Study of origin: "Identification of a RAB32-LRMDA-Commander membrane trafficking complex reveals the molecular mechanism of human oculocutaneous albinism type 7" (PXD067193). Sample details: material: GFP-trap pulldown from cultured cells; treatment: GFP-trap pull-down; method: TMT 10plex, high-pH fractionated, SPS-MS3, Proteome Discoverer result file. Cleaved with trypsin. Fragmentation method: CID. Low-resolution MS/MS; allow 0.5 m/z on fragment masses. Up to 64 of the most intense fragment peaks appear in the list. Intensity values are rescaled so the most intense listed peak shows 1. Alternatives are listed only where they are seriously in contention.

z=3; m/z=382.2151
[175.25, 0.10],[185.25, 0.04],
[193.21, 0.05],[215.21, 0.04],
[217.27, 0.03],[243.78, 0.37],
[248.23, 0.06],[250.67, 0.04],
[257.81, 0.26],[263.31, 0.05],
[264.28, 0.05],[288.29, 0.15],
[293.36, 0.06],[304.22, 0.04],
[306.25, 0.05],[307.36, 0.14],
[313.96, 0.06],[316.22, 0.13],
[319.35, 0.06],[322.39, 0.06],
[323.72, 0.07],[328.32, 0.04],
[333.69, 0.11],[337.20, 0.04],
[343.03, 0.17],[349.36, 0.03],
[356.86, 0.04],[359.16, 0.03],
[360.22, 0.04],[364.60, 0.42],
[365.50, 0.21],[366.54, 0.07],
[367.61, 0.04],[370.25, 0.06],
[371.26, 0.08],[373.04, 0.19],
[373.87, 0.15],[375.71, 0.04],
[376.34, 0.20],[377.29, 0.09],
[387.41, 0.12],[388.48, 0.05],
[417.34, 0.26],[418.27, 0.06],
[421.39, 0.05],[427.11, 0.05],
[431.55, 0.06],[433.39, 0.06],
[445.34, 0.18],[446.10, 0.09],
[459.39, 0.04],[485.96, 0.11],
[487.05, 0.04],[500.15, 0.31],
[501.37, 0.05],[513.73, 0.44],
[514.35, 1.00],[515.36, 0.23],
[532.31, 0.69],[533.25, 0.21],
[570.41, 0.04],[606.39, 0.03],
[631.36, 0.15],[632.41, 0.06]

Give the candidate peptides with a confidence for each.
{"(tmt)-FHVDLER": "98%"}

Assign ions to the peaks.
y1+ at 175.25, b2++ or y4-H2O++ at 257.81, y2+ at 304.22, b3++ or y5-H2O++ at 307.36, y5++ at 316.22, b4++ at 364.60, y3+ at 417.34, y3+ isotope at 418.27, b6++ at 485.96, b2+ at 514.35, b2+ isotope at 515.36, y4+ at 532.31, y4+ isotope at 533.25, y5+ at 631.36, y5+ isotope at 632.41

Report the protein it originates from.
5-aminolevulinate synthase, non-specific, mitochondrial (ALAS1, P13196), residues 289 to 295.

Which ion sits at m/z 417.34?
The peak at m/z 417.34 comes from y3+, that is, the last 3 residues (LER), charge 1+.